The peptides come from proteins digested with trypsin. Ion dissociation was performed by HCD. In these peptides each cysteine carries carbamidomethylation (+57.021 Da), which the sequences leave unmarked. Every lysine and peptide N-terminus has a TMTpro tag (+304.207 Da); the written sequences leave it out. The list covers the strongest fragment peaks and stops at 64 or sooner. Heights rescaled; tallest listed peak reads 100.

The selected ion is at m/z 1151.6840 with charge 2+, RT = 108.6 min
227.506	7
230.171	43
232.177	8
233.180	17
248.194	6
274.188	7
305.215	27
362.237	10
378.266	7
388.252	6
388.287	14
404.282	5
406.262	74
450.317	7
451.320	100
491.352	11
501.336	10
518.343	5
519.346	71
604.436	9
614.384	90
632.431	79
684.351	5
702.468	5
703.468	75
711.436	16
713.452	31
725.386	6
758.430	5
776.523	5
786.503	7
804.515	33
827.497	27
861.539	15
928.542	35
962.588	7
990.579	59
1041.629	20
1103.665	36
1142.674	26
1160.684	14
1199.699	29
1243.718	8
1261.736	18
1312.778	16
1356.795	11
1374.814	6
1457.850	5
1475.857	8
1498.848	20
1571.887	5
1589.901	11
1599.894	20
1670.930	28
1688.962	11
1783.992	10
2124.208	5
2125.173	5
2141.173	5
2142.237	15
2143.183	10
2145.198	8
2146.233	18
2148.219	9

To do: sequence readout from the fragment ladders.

Precursor m/z 1151.6840 at 2+ works out to 2301.353 Da neutral mass.

Take water plus a proton (19.018) as the start and read the y series from the C-terminus:
y1 451.320: +432.302 = K(+304.21)
y2 614.384: +163.064 = Y
y3 713.452: +99.068 = V
y4 827.497: +114.045 = N
y5 928.542: +101.045 = T
y6 1041.629: +113.087 = L/I
y7 1142.674: +101.045 = T
y8 1199.699: +57.025 = G
y9 1312.778: +113.079 = L/I
y ion 1498.848: +186.070 = possibly W, or A + D, or E + G
y ion 1599.894: +101.046 = T
y ion 1670.930: +71.036 = A
Whole peptide (MH+) minus the last y ion: 631.43 = an open gap

Here is the b series, read from the N-terminus and starting from a proton (1.007):
b1 406.262: +405.255 = T with the terminal +304.21
b2 519.346: +113.084 = L/I
b3 632.431: +113.085 = L/I
b4 703.468: +71.037 = A
b5 804.515: +101.047 = T
b6 861.539: +57.024 = G
b7 990.579: +129.040 = E
b8 1103.665: +113.086 = L/I
b9 1160.684: +57.019 = G
b10 1261.736: +101.052 = T
b11 1374.814: +113.078 = L/I
b12 1475.857: +101.043 = T
b13 1589.901: +114.044 = N
b14 1688.962: +99.061 = V
Gap from the last b ion to MH+ - H2O: 595.39 = an open gap

The matched peptide reads TILATGELGTLTNVYK and has a calculated mass of 2301.344 Da. Note that the steps do not separate L from I.

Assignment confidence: 0.99
Fragment annotation: 305.215 tag ion, 378.266 a1, 406.262 b1, 451.320 y1, 491.352 a2, 501.336 b2-H2O, 519.346 b2, 604.436 a3, 614.384 y2, 632.431 b3, 703.468 b4, 713.452 y3, 776.523 a5, 786.503 b5-H2O, 804.515 b5, 827.497 y4, 861.539 b6, 928.542 y5, 962.588 a7, 990.579 b7, 1041.629 y6, 1103.665 b8, 1142.674 y7, 1160.684 b9, 1199.699 y8, 1243.718 b10-H2O, 1261.736 b10, 1312.778 y9, 1356.795 b11-H2O, 1374.814 b11, 1457.850 b12-H2O, 1475.857 b12, 1498.848 y11, 1571.887 b13-H2O, 1589.901 b13, 1599.894 y12, 1670.930 y13, 1688.962 b14